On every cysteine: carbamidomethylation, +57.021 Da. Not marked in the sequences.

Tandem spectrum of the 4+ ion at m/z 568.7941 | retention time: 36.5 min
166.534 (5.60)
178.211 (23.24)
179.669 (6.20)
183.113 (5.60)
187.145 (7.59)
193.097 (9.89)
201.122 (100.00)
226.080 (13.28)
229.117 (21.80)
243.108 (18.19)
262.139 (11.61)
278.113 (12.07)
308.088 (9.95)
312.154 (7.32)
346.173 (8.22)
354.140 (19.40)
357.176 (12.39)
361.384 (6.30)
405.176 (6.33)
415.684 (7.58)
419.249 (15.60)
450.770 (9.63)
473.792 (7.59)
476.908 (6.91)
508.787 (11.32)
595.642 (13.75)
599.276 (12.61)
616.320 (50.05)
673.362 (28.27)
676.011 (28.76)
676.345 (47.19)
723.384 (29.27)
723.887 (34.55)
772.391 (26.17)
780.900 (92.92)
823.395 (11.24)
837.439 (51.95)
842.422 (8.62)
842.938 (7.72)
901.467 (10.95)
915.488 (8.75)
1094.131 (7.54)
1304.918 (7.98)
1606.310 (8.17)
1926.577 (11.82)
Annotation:
- y7^2+, 450.770
- y10^2+ +TDD, 616.320
- y12^2+ +TL, 723.384
- y13^2+ +D, 780.900
- y14^2+ +I, 837.439
- y15^2+ +Q, 901.467
- b2 +DL, 229.117
- b3 +Q, 357.176
- b5 +NQ, 599.276
- y13-NH3^2+, 772.391
- a2, 201.122
- int. QN, 243.108
- y12^2+ iso1, 723.887
Peptide matches:
* DLQNQIDTLTDDKNRLNQK 0.90
Chemical formula: C93H158N30O36
Mass error: +0.8 ppm
Matched intensity: 55%
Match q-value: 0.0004
From protein: Channel-forming protein (MSMEI_3657, I7GC18)
Location: 43-61
Precursor neutral mass: 2271.147 Da
Residues the ladder does not order: D1-L2, T8-L9, T10-D12, K13-K19

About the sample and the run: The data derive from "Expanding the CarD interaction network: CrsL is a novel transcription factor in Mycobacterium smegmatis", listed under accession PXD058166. Species sampled: Mycolicibacterium smegmatis. Proteolytic enzyme: trypsin. These are HCD spectra acquired on Orbitrap Fusion Lumos.